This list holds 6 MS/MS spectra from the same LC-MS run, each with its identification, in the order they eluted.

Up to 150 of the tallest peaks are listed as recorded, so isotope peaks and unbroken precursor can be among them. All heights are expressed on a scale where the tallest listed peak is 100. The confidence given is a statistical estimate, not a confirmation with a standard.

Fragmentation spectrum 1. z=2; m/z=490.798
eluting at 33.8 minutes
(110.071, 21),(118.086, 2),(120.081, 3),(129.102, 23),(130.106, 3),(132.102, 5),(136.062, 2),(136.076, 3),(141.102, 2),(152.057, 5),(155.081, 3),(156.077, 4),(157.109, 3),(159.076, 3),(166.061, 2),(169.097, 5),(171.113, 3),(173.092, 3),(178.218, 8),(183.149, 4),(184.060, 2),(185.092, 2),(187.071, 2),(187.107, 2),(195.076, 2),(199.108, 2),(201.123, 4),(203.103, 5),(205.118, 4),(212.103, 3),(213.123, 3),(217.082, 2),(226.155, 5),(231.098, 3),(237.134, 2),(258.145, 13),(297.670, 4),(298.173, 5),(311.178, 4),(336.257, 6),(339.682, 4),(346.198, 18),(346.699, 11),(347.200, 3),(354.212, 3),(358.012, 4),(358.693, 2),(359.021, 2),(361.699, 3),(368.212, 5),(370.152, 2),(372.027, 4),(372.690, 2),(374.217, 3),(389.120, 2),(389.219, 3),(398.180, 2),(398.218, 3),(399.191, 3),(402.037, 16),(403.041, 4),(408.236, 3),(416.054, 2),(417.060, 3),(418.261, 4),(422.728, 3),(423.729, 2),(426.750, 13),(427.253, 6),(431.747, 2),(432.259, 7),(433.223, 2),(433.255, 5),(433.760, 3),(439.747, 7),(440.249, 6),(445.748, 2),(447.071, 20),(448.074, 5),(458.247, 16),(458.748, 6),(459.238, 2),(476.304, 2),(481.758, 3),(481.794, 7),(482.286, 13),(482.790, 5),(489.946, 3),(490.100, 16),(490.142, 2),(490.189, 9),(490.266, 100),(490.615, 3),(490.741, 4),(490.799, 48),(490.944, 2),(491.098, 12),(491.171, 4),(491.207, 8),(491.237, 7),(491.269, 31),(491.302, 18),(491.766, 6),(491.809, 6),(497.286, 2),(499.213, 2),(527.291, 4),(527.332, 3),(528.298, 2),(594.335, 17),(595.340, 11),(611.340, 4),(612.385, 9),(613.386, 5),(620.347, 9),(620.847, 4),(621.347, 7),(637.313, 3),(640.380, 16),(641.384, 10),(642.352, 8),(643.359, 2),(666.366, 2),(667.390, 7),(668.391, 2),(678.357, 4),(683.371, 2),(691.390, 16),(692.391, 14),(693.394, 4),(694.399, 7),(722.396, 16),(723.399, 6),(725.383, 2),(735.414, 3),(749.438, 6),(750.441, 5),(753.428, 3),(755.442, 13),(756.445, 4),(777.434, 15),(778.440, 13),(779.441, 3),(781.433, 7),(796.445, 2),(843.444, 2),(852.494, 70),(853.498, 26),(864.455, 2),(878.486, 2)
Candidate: KPIDRGPVV (confidence 0.95)
Calculated mass: 979.5815 Da
Assigned peaks:
* 118.086 = y1
* 527.332 = y5
* 642.352 = y6
* 755.442 = y7
* 852.494 = y8
* 426.750 = y8²⁺
* 226.155 = b2
* 667.390 = b6
* 432.259 = b8²⁺
* 481.794 = p-H2O²⁺
* 482.286 = p-NH3²⁺
* 490.799 = p²⁺
* 427.253 = y8²⁺ 13C
* 482.790 = p-NH3²⁺ 13C
* 643.359 = y6 13C
* 668.391 = b6 13C
* 756.445 = y7 13C
* 853.498 = y8 13C

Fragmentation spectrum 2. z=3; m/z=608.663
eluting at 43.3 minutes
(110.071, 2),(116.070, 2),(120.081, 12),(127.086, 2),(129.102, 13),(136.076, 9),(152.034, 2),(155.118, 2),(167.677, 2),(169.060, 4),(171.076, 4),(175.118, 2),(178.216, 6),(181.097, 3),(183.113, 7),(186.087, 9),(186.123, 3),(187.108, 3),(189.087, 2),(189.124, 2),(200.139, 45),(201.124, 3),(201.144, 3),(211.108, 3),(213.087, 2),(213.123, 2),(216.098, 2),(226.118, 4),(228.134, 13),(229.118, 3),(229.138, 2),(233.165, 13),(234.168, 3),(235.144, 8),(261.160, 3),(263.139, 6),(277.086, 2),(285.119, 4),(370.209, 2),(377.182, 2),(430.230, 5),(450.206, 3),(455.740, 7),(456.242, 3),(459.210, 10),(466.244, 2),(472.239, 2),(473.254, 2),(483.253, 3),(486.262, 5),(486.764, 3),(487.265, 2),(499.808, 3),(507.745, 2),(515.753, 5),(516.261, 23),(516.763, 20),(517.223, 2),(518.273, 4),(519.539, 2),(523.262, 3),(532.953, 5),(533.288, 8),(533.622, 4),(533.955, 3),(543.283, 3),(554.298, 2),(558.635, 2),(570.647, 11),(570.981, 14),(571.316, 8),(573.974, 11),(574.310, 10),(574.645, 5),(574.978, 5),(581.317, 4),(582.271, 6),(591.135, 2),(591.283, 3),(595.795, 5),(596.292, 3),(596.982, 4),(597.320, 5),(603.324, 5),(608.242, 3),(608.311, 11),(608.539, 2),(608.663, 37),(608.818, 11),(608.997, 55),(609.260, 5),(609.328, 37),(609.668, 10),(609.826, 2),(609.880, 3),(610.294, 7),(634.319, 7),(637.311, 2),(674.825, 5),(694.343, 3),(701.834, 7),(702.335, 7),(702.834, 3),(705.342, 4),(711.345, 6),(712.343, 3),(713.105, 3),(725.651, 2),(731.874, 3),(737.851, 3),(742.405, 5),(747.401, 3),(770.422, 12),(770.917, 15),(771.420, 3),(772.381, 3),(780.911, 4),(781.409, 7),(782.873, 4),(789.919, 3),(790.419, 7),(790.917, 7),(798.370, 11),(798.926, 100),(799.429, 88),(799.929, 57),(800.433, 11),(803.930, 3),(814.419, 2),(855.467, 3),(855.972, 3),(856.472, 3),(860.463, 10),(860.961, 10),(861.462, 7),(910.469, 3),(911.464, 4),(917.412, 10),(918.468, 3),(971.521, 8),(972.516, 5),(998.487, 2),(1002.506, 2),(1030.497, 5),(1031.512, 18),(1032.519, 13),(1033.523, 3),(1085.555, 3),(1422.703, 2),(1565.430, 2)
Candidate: NLGGSKRISISTSGGSFR (confidence 0.99)
Calculated mass: 1822.9650 Da
Assigned peaks:
* 175.118 = y1
* 466.244 = y4
* 523.262 = y5
* 610.294 = y6
* 711.345 = y7
* 798.370 = y8
* 911.464 = y9
* 998.487 = y10
* 770.422 = y15²⁺
* 798.926 = y16²⁺
* 532.953 = y16³⁺
* 855.467 = y17²⁺
* 570.647 = y17³⁺
* 228.134 = b2
* 789.919 = y16-H2O²⁺
* 790.419 = y16-NH3²⁺
* 211.108 = b2-NH3
* 200.139 = a2
* 608.663 = p³⁺
* 120.081 = Imm-F
* 201.144 = a2 13C
* 229.138 = b2 13C
* 533.288 = y16³⁺ 13C
* 533.622 = y16³⁺ 13C2
* 533.955 = y16³⁺ 13C3
* 570.981 = y17³⁺ 13C
* 571.316 = y17³⁺ 13C2
* 608.997 = p³⁺ 13C
* 609.328 = p³⁺ 13C2
* 712.343 = y7 13C
* 770.917 = y15²⁺ 13C
* 771.420 = y15²⁺ 13C2
* 790.917 = y16-NH3²⁺ 13C
* 799.429 = y16²⁺ 13C
* 799.929 = y16²⁺ 13C2
* 800.433 = y16²⁺ 13C3
* 855.972 = y17²⁺ 13C
* 856.472 = y17²⁺ 13C2

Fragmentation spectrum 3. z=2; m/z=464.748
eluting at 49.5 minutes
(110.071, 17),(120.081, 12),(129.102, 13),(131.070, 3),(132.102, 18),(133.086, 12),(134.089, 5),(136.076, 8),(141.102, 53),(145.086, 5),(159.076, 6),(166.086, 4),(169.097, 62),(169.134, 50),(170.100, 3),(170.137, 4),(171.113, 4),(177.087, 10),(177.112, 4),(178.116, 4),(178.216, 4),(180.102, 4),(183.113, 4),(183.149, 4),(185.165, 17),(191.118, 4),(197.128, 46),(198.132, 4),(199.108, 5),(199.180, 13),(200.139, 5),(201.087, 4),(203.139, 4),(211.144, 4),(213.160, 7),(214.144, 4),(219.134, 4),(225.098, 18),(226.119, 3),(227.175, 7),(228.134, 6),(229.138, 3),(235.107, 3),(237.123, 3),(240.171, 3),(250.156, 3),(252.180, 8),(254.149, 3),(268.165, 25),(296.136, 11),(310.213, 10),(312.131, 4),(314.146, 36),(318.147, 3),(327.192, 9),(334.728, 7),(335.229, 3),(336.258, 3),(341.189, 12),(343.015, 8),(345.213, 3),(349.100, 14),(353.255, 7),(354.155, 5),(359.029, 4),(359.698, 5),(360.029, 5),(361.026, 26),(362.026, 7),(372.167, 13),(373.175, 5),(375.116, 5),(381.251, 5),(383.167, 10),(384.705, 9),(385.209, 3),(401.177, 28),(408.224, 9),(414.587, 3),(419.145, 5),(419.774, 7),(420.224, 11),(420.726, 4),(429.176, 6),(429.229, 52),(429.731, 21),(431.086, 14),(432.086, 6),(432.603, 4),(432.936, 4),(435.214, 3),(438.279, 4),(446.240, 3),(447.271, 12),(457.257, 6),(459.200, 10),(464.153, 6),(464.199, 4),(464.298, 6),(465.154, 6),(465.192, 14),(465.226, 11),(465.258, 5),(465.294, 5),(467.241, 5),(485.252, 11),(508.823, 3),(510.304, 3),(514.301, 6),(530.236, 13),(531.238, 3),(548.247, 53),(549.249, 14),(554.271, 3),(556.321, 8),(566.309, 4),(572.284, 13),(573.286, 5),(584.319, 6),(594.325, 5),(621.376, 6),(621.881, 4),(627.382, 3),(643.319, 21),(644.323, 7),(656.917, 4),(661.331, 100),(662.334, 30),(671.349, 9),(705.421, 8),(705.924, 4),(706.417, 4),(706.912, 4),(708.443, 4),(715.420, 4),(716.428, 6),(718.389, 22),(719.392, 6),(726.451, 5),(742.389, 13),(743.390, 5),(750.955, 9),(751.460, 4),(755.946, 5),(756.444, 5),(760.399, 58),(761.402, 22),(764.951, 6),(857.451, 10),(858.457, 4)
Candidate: APVIFSHSA (confidence 0.99)
Calculated mass: 927.4814 Da
Assigned peaks:
* 177.087 = y2
* 314.146 = y3
* 401.177 = y4
* 548.247 = y5
* 661.331 = y6
* 760.399 = y7
* 857.451 = y8
* 429.229 = y8²⁺
* 169.097 = b2
* 268.165 = b3
* 381.251 = b4
* 420.224 = b8²⁺
* 159.076 = y2-H2O
* 296.136 = y3-H2O
* 383.167 = y4-H2O
* 530.236 = y5-H2O
* 643.319 = y6-H2O
* 742.389 = y7-H2O
* 250.156 = b3-H2O
* 510.304 = b5-H2O
* 141.102 = a2
* 240.171 = a3
* 353.255 = a4
* 169.134 = int. PV-CO
* 185.165 = int. VI-CO
* 197.128 = int. PV
* 213.160 = int. VI
* 225.098 = int. SH
* 235.107 = int. FS
* 310.213 = int. PVI
* 312.131 = int. SHS
* 354.155 = int. FSH-H2O
* 372.167 = int. FSH
* 459.200 = int. FSHS
* 485.252 = int. IFSH
* 110.071 = Imm-H
* 120.081 = Imm-F
* 170.100 = b2 13C
* 170.137 = int. PV-CO 13C
* 198.132 = int. PV 13C
* 420.726 = b8²⁺ 13C
* 429.731 = y8²⁺ 13C
* 531.238 = y5-H2O 13C
* 549.249 = y5 13C
* 644.323 = y6-H2O 13C
* 662.334 = y6 13C
* 743.390 = y7-H2O 13C
* 761.402 = y7 13C
* 858.457 = y8 13C

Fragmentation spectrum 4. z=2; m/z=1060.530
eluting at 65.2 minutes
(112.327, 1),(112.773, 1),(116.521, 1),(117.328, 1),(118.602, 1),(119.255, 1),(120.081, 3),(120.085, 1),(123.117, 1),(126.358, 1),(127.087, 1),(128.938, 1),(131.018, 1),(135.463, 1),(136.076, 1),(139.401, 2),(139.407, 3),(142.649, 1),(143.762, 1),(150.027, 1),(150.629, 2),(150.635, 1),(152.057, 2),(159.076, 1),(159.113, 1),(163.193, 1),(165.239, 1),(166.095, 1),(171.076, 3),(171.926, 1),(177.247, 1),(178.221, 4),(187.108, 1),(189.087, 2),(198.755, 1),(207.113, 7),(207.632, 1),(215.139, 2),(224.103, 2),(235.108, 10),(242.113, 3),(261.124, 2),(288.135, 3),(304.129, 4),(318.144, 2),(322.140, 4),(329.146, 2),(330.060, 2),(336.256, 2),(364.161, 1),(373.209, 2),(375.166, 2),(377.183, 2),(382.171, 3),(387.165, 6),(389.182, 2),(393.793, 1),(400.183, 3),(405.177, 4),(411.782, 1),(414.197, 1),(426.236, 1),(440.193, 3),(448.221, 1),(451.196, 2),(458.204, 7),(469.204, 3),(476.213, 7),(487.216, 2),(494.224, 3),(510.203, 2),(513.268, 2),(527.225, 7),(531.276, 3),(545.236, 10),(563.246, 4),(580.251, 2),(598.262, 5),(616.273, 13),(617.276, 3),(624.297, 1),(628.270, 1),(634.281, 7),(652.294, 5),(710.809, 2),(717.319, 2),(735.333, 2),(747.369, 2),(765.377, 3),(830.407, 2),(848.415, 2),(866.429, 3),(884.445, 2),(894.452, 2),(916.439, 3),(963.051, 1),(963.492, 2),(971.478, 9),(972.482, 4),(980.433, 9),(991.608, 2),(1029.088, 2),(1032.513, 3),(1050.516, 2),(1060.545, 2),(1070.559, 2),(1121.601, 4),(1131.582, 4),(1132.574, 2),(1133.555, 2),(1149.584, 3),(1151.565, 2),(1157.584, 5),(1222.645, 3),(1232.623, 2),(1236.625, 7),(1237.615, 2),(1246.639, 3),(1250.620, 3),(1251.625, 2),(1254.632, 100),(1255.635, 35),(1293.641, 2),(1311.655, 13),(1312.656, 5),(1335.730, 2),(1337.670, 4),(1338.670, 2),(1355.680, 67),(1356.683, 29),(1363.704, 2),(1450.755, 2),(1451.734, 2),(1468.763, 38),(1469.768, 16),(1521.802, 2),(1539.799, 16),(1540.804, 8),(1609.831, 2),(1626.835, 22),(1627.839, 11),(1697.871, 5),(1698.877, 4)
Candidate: SFSTASAITPSVSRTSFTSVS (confidence 0.99)
Calculated mass: 2119.0433 Da
Assigned peaks:
* 884.445 = y8
* 971.478 = y9
* 1070.559 = y10
* 1157.584 = y11
* 1254.632 = y12
* 1355.680 = y13
* 1468.763 = y14
* 1539.799 = y15
* 1626.835 = y16
* 1697.871 = y17
* 235.108 = b2
* 322.140 = b3
* 494.224 = b5
* 652.294 = b7
* 765.377 = b8
* 866.429 = b9
* 1050.516 = b11
* 1149.584 = b12
* 187.108 = y2-H2O
* 1337.670 = y13-H2O
* 1450.755 = y14-H2O
* 1451.734 = y14-NH3
* 1521.802 = y15-H2O
* 304.129 = b3-H2O
* 405.177 = b4-H2O
* 476.213 = b5-H2O
* 563.246 = b6-H2O
* 634.281 = b7-H2O
* 747.369 = b8-H2O
* 848.415 = b9-H2O
* 207.113 = a2
* 624.297 = a7
* 159.076 = int. AS
* 171.076 = int. ST-H2O
* 189.087 = int. ST
* 215.139 = int. IT
* 373.209 = int. SAIT
* 120.081 = Imm-F
* 972.482 = y9 13C
* 1255.635 = y12 13C
* 1338.670 = y13-H2O 13C
* 1356.683 = y13 13C
* 1469.768 = y14 13C
* 1540.804 = y15 13C
* 1627.839 = y16 13C
* 1698.877 = y17 13C

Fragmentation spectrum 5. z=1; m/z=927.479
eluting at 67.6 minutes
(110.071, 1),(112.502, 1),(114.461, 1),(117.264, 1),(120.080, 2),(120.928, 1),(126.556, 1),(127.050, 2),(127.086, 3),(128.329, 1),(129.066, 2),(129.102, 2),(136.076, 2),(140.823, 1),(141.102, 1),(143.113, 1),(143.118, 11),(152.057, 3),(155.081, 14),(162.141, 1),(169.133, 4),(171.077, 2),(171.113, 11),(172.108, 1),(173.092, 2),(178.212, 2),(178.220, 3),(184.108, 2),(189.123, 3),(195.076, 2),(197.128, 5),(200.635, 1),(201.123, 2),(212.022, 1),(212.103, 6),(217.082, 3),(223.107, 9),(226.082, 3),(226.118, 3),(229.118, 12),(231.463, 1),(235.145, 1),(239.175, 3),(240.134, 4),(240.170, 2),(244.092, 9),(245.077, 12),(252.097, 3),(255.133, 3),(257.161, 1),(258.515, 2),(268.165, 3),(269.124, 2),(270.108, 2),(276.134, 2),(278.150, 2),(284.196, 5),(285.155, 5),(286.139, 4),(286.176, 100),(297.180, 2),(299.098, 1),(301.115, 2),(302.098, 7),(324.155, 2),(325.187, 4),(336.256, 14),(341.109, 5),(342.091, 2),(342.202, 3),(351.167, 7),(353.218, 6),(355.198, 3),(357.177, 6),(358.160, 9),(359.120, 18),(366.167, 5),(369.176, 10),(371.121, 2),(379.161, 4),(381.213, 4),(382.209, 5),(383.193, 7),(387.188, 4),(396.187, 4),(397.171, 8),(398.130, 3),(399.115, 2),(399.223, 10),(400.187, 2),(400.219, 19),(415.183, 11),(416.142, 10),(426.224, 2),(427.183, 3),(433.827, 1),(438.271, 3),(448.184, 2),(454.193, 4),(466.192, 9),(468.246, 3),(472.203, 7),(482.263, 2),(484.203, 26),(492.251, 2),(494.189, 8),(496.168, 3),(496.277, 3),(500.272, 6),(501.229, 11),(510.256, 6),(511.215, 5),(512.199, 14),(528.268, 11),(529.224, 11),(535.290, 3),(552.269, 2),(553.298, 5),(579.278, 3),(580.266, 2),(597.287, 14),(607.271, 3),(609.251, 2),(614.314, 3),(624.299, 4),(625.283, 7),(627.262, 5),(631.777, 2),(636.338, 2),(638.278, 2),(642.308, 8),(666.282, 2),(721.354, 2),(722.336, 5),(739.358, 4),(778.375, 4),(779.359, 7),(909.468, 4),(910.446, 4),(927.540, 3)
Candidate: GLIDENPGL (confidence 0.99)
Calculated mass: 926.4709 Da
Assigned peaks:
* 189.123 = y2
* 286.176 = y3
* 400.219 = y4
* 171.113 = b2
* 284.196 = b3
* 399.223 = b4
* 528.268 = b5
* 642.308 = b6
* 739.358 = b7
* 268.165 = y3-H2O
* 382.209 = y4-H2O
* 383.193 = y4-NH3
* 627.262 = y6-NH3
* 381.213 = b4-H2O
* 510.256 = b5-H2O
* 624.299 = b6-H2O
* 625.283 = b6-NH3
* 721.354 = b7-H2O
* 722.336 = b7-NH3
* 778.375 = b8-H2O
* 779.359 = b8-NH3
* 143.118 = a2
* 500.272 = a5
* 614.314 = a6
* 909.468 = p-H2O
* 910.446 = p-NH3
* 269.124 = int. NPG
* 341.109 = int. DEN-H2O
* 342.202 = int. LID
* 358.160 = int. IDE
* 359.120 = int. DEN
* 472.203 = int. IDEN

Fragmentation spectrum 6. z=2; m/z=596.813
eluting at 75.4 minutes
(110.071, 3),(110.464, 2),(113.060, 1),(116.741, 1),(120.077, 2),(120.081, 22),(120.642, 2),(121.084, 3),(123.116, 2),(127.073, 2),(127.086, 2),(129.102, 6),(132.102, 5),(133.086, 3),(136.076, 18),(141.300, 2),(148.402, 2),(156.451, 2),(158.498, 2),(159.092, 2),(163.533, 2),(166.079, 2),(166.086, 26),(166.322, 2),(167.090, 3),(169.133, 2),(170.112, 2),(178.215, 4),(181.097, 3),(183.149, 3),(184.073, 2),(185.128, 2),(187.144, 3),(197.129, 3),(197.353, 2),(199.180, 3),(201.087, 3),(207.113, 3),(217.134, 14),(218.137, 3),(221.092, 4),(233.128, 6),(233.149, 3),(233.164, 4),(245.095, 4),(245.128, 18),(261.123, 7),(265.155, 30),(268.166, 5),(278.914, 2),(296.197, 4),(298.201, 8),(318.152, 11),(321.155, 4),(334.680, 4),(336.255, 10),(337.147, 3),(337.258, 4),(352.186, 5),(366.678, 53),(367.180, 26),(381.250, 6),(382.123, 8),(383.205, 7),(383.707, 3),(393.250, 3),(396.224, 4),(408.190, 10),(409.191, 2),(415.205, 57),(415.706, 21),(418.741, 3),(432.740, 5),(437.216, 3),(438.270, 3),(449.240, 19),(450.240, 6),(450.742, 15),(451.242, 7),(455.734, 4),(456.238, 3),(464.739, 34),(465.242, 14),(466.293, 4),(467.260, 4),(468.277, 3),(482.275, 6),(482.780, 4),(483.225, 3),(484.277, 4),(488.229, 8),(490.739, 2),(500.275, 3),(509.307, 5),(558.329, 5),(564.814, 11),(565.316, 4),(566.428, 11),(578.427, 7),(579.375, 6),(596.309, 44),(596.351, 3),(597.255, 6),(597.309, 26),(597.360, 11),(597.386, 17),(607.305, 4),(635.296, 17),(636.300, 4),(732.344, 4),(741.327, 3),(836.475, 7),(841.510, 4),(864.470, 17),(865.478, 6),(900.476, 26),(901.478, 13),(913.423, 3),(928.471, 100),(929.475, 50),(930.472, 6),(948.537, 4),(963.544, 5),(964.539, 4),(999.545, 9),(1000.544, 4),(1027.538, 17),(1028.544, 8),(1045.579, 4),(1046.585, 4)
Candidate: M[Oxidation]PSRFPPVVF (confidence 0.99)
Calculated mass: 1191.6111 Da
Assigned peaks:
* 166.086 = y1
* 265.155 = y2
* 558.329 = y5
* 948.537 = y8
* 1045.579 = y9
* 245.095 = b2
* 488.229 = b4
* 635.296 = b5
* 318.152 = b5²⁺
* 732.344 = b6
* 366.678 = b6²⁺
* 415.205 = b7²⁺
* 928.471 = b8
* 464.739 = b8²⁺
* 1027.538 = b9
* 181.097 = b2-CH4SO
* 864.470 = b8-CH4SO
* 455.734 = b8-H2O²⁺
* 963.544 = b9-CH4SO
* 607.305 = a5
* 900.476 = a8
* 999.545 = a9
* 564.814 = p-CH4SO²⁺
* 169.133 = int. PV-CO
* 197.129 = int. PV
* 217.134 = int. FP-CO
* 245.128 = int. FP
* 296.197 = int. PVV
* 393.250 = int. PPVV
* 120.081 = Imm-F
* 121.084 = Imm-F 13C
* 167.090 = y1 13C
* 218.137 = int. FP-CO 13C
* 367.180 = b6²⁺ 13C
* 415.706 = b7²⁺ 13C
* 456.238 = b8-H2O²⁺ 13C
* 465.242 = b8²⁺ 13C
* 565.316 = p-CH4SO²⁺ 13C
* 636.300 = b5 13C
* 865.478 = b8-CH4SO 13C
* 901.478 = a8 13C
* 929.475 = b8 13C
* 930.472 = b8 13C2
* 1000.544 = a9 13C
* 1028.544 = b9 13C
* 1046.585 = y9 13C

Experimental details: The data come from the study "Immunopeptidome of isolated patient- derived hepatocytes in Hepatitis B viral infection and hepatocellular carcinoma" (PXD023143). organism=Homo sapiens. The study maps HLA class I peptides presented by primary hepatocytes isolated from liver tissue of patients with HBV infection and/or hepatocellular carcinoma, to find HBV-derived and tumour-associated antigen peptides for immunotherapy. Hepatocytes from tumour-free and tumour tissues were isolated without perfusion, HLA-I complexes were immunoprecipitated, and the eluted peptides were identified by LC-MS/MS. Recorded for this sample: extract: HLA-I bound peptides (immunoprecipitation). Was there a digestion step? No, the peptides were measured without protease treatment. Mass spectrometer Orbitrap Fusion Lumos, fragmentation HCD.